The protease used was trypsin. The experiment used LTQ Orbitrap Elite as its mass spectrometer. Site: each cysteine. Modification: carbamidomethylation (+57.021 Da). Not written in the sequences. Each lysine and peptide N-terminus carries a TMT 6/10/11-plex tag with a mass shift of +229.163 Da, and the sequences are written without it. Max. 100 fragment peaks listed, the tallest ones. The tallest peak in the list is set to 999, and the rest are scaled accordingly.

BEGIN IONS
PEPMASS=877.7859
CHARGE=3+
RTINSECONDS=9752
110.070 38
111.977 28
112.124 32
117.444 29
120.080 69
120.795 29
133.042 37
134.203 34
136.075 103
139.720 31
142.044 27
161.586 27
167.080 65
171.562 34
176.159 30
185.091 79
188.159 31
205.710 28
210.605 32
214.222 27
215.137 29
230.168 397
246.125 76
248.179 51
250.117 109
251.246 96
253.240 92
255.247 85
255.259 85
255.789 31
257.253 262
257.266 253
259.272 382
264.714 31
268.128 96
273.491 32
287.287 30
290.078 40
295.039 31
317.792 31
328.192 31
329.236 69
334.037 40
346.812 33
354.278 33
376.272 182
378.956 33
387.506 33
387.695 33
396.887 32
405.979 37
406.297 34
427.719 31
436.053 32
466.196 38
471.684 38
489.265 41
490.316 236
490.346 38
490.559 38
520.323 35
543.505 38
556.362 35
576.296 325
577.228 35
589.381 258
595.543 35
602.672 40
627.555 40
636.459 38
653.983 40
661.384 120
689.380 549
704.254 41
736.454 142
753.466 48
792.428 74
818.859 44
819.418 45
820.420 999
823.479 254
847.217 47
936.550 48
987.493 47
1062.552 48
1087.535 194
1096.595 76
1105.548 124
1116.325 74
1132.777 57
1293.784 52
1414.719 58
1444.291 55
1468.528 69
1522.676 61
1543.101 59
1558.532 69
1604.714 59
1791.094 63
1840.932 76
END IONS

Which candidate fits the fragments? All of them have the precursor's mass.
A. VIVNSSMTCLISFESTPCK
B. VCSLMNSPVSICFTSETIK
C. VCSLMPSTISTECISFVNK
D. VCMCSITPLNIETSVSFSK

Select C (VCSLMPSTISTECISFVNK).

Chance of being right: 99%
Labelled peaks:
imm. F 120.080
imm. C(cam) 133.042
int(PS-18) 167.080
int(PS) 185.091
int(TI) 215.137
tag ion 230.168
int(EC) 290.078
b1 329.236
y1 376.272
b2 489.265
y2 490.316
b3 576.296
y3 589.381
a4 661.384
b4 689.380
y4 736.454
a5 792.428
b5 820.420
y5 823.479
b8-18 1087.535
y7 1096.595
b8 1105.548